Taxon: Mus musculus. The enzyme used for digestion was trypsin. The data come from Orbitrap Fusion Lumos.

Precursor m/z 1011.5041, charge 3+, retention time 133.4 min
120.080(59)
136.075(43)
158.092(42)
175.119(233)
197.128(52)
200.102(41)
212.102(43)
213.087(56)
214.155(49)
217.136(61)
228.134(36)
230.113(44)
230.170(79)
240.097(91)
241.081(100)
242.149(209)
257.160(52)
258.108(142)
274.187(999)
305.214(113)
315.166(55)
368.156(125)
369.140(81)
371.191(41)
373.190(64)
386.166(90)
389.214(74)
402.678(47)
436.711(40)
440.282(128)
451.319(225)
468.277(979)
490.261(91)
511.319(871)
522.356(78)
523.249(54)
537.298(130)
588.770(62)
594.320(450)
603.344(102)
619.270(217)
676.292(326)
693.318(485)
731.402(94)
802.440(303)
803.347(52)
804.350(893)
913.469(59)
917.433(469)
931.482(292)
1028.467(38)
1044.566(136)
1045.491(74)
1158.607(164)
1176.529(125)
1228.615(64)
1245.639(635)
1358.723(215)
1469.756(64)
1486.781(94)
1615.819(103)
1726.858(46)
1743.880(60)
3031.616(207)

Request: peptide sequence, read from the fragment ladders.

With a charge of 3+, the precursor at m/z 1011.5041 amounts to 3031.490 Da as a neutral molecule.

y series, C-terminal end first, starting from the mass of water plus a proton (19.018):
y1 175.119: +156.101 = R
y2 274.187: +99.068 = V
y3 389.214: +115.027 = D
y4 490.261: +101.047 = T
y5 603.344: +113.083 = L/I
y6 731.402: +128.058 = Q
y7 802.440: +71.038 = A
y8 931.482: +129.042 = E
y9 1044.566: +113.084 = L/I
y10 1158.607: +114.041 = N
y11 1245.639: +87.032 = S
y12 1358.723: +113.084 = L/I
y13 1486.781: +128.058 = Q
y14 1615.819: +129.038 = E
y15 1743.880: +128.061 = Q
Gap between the last y ion and the whole peptide (MH+): 1288.62 = an open gap

b ladder (N-terminus first), start = proton (1.007):
b1 468.277: +467.270 = Y with the terminal +304.21
b2 619.270: +150.993 = C(+47.98)
b3 676.292: +57.022 = G
b4 804.350: +128.058 = Q
b5 917.433: +113.083 = L/I
b6 1045.491: +128.058 = Q
b7 1176.529: +131.038 = M

b 1176.529 plus y 1743.880 differs from the neutral mass plus two protons by 113.10 = L/I

It matches [TMTpro]-YC[Trioxidation]GQLQMIQEQISNLEAQITDVR, which is 3031.492 Da by calculation. The masses do not tell L from I, so that choice is not read from the ladders.

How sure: 0.90
Peak assignments: 136.08: Imm-Y, 158.09: y1-NH3, 175.12: y1, 200.10: int. AQ, 214.16: int. QL-CO, 228.13: int. NL, 230.11: int. QE-CO, 240.10: int. QE-H2O, 242.15: int. QL, 257.16: y2-NH3, 258.11: int. QE, 274.19: y2, 305.21: tag ion, 315.17: int. ISN, 368.16: int. QEQ-H2O, 371.19: int. IQE, 373.19: int. LQM, 386.17: int. QEQ, 389.21: y3, 440.28: a1, 468.28: b1, 490.26: y4, 603.34: y5, 619.27: b2, 676.29: b3, 731.40: y6, 802.44: y7, 804.35: b4, 913.47: y8-H2O, 917.43: b5, 931.48: y8, 1028.47: b6-NH3, 1044.57: y9, 1045.49: b6, 1158.61: y10, 1176.53: b7, 1228.62: y11-NH3, 1245.64: y11, 1358.72: y12, 1469.76: y13-NH3, 1486.78: y13, 1615.82: y14, 1726.86: y15-NH3, 1743.88: y15